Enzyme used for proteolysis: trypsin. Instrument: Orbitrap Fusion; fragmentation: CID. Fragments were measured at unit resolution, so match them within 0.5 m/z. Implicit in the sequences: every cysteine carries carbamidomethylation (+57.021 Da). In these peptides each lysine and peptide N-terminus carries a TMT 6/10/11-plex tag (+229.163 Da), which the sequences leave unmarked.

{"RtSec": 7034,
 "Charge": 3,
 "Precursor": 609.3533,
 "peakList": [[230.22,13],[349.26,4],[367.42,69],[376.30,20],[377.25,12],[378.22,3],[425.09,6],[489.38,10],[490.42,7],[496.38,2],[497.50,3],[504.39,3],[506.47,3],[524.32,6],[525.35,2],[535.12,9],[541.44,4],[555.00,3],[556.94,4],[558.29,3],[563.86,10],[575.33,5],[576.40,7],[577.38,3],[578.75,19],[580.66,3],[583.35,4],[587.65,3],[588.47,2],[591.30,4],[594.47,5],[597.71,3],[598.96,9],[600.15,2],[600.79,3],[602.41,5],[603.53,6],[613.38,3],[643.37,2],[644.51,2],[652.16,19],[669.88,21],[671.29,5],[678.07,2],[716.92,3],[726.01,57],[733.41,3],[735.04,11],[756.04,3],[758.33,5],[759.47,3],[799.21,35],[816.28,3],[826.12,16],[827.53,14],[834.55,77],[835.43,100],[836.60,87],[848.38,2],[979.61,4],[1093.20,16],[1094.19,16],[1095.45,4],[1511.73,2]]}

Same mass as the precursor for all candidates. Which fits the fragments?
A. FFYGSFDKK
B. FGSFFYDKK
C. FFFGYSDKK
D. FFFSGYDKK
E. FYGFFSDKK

D
How many b and y ions match? 11 for A, 9 for B, 12 for C, 15 for D and 10 for E.

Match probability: 99%
Peaks accounted for:
  349.26 a1
  367.42 y2++
  376.30 y1
  496.38 a2
  524.32 b2
  525.35 b2 isotope
  535.12 y5++
  578.75 y6++
  603.53 parent-H2O+++
  652.16 y7++
  671.29 b3
  733.41 y2
  758.33 b4
  759.47 b4 isotope
  848.38 y3